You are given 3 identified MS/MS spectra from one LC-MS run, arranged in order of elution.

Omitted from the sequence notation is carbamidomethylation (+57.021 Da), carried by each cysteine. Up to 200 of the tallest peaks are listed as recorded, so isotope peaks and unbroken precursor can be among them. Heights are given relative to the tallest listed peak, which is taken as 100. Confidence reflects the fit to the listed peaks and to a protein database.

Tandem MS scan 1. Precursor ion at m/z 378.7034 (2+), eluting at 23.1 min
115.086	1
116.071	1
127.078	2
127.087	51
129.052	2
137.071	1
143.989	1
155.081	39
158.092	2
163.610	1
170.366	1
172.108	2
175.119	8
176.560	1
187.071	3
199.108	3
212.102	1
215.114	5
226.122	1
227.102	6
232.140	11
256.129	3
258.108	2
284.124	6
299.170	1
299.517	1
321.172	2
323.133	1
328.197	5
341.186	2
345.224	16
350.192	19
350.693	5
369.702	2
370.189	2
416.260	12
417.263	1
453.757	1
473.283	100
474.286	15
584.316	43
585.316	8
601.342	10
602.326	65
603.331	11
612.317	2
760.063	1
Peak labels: y1 (175.119), y2 (232.140), y3 (345.224), y4 (416.260), y5 (473.283), y6 (602.326), y7^2 (350.192), b2 (155.081), b3 (284.124), y1-NH3 (158.092), y2-NH3 (215.114), y3-NH3 (328.197), b2-H2O (137.071), b4-H2O (323.133), a2 (127.087), a3 (256.129), precursor-H2O^2 (369.702), precursor-NH3^2 (370.189), int(Q[+0.9840]G) (187.071), int(PQ[+0.9840]-CO) (199.108), int(PQ[+0.9840]) (227.102), int(Q[+0.9840]GA) (258.108), int(GALG) (299.170), y7^2+i (350.693), y4+i (417.263), y5+i (474.286), y6+i (603.331)
What it could be:
  GPQ[+0.9840]GALGR	very strong, 99%
Mass error: -0.5 ppm | Share of listed intensity explained: 82% | Backbone bonds with an ion: 7 of 7 | Observed mass: 755.392 Da

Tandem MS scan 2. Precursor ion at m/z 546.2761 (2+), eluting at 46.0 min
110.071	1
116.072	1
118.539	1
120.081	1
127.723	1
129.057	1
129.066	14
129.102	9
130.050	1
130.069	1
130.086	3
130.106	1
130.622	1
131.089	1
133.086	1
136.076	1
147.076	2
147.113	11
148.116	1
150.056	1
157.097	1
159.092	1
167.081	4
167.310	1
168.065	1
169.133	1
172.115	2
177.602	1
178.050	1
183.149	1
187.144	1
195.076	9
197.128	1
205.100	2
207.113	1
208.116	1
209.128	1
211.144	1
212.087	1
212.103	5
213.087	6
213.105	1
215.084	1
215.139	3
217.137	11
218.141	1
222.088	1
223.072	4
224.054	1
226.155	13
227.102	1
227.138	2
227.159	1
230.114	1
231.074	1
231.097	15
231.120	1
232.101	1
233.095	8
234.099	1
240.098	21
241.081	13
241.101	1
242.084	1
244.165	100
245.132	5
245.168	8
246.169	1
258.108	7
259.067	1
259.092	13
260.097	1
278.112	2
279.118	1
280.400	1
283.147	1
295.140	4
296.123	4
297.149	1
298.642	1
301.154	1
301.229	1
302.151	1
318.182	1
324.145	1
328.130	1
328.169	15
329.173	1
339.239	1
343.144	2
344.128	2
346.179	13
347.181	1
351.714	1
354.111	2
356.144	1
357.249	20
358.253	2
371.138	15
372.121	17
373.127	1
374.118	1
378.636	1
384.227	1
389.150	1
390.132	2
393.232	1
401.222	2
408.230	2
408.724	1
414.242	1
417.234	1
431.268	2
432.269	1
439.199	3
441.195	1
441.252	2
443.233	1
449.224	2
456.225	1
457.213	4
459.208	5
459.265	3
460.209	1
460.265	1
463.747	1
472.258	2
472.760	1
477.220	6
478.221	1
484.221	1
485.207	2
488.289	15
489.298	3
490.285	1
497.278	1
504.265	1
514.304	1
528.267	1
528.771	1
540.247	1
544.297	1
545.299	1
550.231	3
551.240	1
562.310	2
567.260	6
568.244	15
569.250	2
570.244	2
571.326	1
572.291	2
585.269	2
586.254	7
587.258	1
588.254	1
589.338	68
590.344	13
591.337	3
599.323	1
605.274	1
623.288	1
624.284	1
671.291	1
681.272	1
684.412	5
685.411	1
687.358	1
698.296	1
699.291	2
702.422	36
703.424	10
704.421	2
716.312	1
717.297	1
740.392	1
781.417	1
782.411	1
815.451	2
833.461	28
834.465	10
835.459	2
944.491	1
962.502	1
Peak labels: y1 (147.113), y2 (244.165), y3 (357.249), y4 (488.289), y5 (589.338), y6 (702.422), y6^2 (351.714), y7 (833.461), y7^2 (417.234), y8 (962.502), b2 (259.092), b3 (390.132), y1-H2O (129.102), y1-NH3 (130.086), y2-H2O (226.155), y2-NH3 (227.138), y3-H2O (339.239), y5-H2O (571.326), y6-H2O (684.412), y7-H2O (815.451), y7-H2O^2 (408.230), y7-NH3^2 (408.724), y8-H2O (944.491), b2-H2O (241.081), b3-H2O (372.121), b4-H2O (485.207), b5-H2O (586.254), b6-H2O (717.297), a2 (231.097), int(LP-CO) (183.149), int(LT-CO) (187.144), int(LT-H2O) (197.128), int(TM-CO) (205.100), int(LP) (211.144), int(TM-H2O) (215.084), int(LT) (215.139), int(ML-CO) (217.137), int(TM) (233.095), int(ML) (245.132), int(MLT-H2O) (328.169), int(MLT) (346.179), int(TMLP) (443.233), int(LTML) (459.265), int(MLTM) (477.220), y1-NH3+i (131.089), y1+i (148.116), int(ML-CO)+i (218.141), y2-H2O+i (227.159), a2+i (232.101), int(TM)+i (234.099), b2-H2O+i (242.084), y2+i (245.168), y2+2i (246.169), b2+i (260.097), int(MLT-H2O)+i (329.173), int(MLT)+i (347.181), y3+i (358.253), b3-H2O+i (373.127), int(LTML)+i (460.265), int(MLTM)+i (478.221), b5-H2O+i (587.258), y5+i (590.344), y6-H2O+i (685.411), y6+i (703.424), y6+2i (704.421), y7+i (834.465)
What it could be:
  EQ[+0.9840]MLTMLPK	very strong, 98%
Mass error: -2.4 ppm | Share of listed intensity explained: 71% | Backbone bonds with an ion: 8 of 8 | Observed mass: 1090.538 Da

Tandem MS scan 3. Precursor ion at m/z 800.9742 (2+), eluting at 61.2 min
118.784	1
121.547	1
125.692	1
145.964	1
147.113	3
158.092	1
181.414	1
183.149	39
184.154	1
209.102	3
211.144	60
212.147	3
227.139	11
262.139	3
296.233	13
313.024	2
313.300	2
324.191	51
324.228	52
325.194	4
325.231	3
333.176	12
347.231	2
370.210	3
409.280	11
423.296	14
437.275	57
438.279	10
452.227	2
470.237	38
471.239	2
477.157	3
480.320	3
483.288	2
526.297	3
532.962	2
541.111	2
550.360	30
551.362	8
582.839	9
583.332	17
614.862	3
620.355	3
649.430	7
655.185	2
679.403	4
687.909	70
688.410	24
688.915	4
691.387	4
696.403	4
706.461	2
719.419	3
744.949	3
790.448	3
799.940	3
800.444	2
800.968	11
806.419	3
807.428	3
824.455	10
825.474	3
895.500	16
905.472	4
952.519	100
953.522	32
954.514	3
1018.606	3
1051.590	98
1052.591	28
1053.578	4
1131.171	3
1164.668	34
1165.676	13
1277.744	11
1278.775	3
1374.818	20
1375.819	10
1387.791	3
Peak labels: y1 (147.113), y2 (262.139), y3 (333.176), y4 (470.237), y6 (696.403), y7 (824.455), y8 (895.500), y9 (952.519), y10 (1051.590), y10^2 (526.297), y11 (1164.668), y11^2 (582.839), y12 (1277.744), y13 (1374.818), y13^2 (687.909), b2 (227.139), b3 (324.191), b4 (437.275), b5 (550.360), b6 (649.430), y4-H2O (452.227), y7-NH3 (807.428), a4 (409.280), precursor^2 (800.968), int(LP-CO) (183.149), int(HA) (209.102), int(LP) (211.144), int(LPL) (324.228), int(GAQL) (370.210), int(PLIV) (423.296), int(PLIVG) (480.320), int(LP-CO)+i (184.154), int(LP)+i (212.147), b3+i (325.194), int(LPL)+i (325.231), b4+i (438.279), y4+i (471.239), b5+i (551.362), y13^2+i (688.410), y13^2+2i (688.915), y9+i (953.522), y10+i (1052.591), y11+i (1165.676), y13+i (1375.819)
What it could be:
  [+42.0106]-ALPLIVGAQLIHADK	very strong, 99%
Mass error: -0.6 ppm | Share of listed intensity explained: 89% | Backbone bonds with an ion: 12 of 14 | Observed mass: 1599.934 Da

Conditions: Organism(s): Homo sapiens. Digestion protease: trypsin. The spectra were recorded with HCD fragmentation.